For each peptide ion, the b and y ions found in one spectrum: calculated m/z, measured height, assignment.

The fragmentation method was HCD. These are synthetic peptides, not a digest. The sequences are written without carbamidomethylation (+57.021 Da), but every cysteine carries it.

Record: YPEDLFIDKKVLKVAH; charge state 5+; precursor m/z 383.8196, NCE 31
- 156.077|100.0 y1+
- 227.114|24.0 y2+
- 261.123|9.0 b2+
- 284.184|2.0 y5++
- 308.211|3.0 y8+++
- 326.182|14.0 y3+
- 346.554|3.0 y9+++
- 384.248|33.0 y10+++
- 390.166|7.0 b3+
- 397.766|7.0 y7++
- 433.271|13.0 y11+++
- 454.277|12.0 y4+
- 461.813|22.0 y8++
- 505.193|41.0 b4+
- 519.327|32.0 y9++
- 567.361|14.0 y5+
- 575.869|10.0 y10++
- 618.277|3.0 b5+
- 649.403|2.0 y11++
- 666.430|13.0 y6+
- 794.525|12.0 y7+

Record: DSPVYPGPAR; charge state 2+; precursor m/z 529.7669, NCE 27
- 203.066|4.0 b2+
- 249.145|1.0 y5++
- 300.119|6.0 b3+
- 330.677|6.0 y6++
- 399.187|17.0 b4+
- 400.230|3.0 y4+
- 428.737|85.0 y8++
- 472.253|2.0 y9++
- 497.283|100.0 y5+
- 562.251|8.0 b5+
- 660.346|50.0 y6+
- 759.415|9.0 y7+
- 856.468|12.0 y8+

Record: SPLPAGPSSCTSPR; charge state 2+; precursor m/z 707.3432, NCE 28
- 175.119|1.0 y1+
- 185.092|12.0 b2+
- 298.176|16.0 b3+
- 395.229|3.0 b4+
- 446.203|2.0 y8++
- 466.266|3.0 b5+
- 474.714|6.0 y9++
- 523.287|5.0 b6+
- 558.759|100.0 y11++
- 615.301|20.0 y12++
- 663.827|2.0 y13++
- 891.399|12.0 y8+
- 948.420|15.0 y9+
- 1019.457|8.0 y10+
- 1116.510|44.0 y11+
- 1229.594|4.0 y12+

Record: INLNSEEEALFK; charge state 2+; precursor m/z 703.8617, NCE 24
- 147.113|7.0 y1+
- 228.134|100.0 b2+
- 294.181|17.0 y2+
- 341.218|21.0 b3+
- 407.265|7.0 y3+
- 455.261|8.0 b4+
- 478.302|7.0 y4+
- 533.756|1.0 y9++
- 542.293|3.0 b5+
- 590.298|11.0 y10++
- 607.345|7.0 y5+
- 647.320|10.0 y11++
- 671.336|2.0 b6+
- 736.388|13.0 y6+
- 865.430|15.0 y7+
- 952.462|43.0 y8+
- 1000.458|2.0 b9+
- 1066.505|56.0 y9+
- 1113.542|2.0 b10+
- 1179.589|51.0 y10+
- 1260.611|1.0 b11+
- 1293.632|11.0 y11+

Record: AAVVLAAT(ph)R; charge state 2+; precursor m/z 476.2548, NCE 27
- 143.081|19.0 b2+
- 175.119|9.0 y1+
- 242.150|74.0 b3+
- 306.149|3.0 y5++
- 341.218|26.0 b4+
- 355.683|4.0 y6++
- 356.133|1.0 y2+
- 405.218|3.0 y7++
- 427.170|7.0 y3+
- 454.302|7.0 b5+
- 498.207|49.0 y4+
- 525.340|2.0 b6+
- 611.291|100.0 y5+
- 710.360|68.0 y6+
- 809.428|19.0 y7+
- 880.465|2.0 y8+

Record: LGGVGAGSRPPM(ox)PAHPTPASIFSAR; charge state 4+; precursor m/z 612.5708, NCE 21
- 171.113|5.8 b2+
- 228.134|7.0 b3+
- 327.203|14.0 b4+
- 384.224|2.3 b5+
- 424.735|8.1 y8++
- 455.261|4.7 b6+
- 523.785|3.5 y10++
- 533.940|7.0 b17+++
- 646.000|2.3 y18+++
- 665.007|25.6 y19+++
- 688.686|14.0 y20+++
- 701.356|4.7 b15++
- 707.693|100.0 y21+++
- 740.716|4.7 y22+++
- 759.723|15.1 y23+++
- 778.731|22.1 y24+++
- 800.407|4.7 b17++
- 848.462|5.8 y8+